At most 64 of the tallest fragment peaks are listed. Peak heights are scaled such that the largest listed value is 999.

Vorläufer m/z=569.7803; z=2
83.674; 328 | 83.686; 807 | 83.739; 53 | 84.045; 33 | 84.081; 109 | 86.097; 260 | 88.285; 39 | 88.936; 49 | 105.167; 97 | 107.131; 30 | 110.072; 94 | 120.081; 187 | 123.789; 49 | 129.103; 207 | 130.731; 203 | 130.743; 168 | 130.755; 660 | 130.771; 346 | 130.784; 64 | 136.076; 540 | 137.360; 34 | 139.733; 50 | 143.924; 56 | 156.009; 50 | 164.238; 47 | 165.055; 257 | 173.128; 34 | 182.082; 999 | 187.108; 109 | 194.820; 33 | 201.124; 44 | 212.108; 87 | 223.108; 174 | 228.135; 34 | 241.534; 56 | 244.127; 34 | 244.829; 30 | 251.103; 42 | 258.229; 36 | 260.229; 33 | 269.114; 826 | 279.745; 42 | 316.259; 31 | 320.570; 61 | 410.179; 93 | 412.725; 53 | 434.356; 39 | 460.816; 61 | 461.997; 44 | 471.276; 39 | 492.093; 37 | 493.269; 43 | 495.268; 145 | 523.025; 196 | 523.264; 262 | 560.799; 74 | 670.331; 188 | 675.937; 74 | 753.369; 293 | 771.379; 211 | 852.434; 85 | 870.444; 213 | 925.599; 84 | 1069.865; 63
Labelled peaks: 182.08 y(1) +Y; 269.11 y(2) +S; 410.18 b(4); 523.26 b(5) +I; 670.33 b(6) +F; 771.38 b(7) +T; 870.44 b(8) +V; 251.10 y(2)-H2O; 753.37 b(7)-H2O; 852.43 b(8)-H2O; 495.27 a(5); 173.13 internal-TV-CO; 187.11 internal-VS; 201.12 internal-TV; 84.05 imm. Q-NH3; 86.10 imm. L/I; 110.07 imm. H; 120.08 imm. F; 136.08 imm. Y
Plausible peptides: {"GSQHIFTVSY": 0.99}
Modified residues: none
Monoisotopic mass: 1137.5455 Da
Precursor mass error: +0.5 ppm
Matched intensity: 47%
Bonds covered: 6 of 9
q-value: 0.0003
Source protein: Receptor-type tyrosine-protein phosphatase zeta (PTPRZ1, P23471)
Position in protein: 935-944
Organism: Homo sapiens
Observed mass: 1137.546 Da

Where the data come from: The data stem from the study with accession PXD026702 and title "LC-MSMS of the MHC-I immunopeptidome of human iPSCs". This one is from Homo sapiens. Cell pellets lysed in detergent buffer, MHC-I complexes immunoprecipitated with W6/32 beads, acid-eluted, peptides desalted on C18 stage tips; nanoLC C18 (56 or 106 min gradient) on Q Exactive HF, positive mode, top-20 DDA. Was there a digestion step? No, the peptides were measured without protease treatment. Data acquired on Q Exactive HF.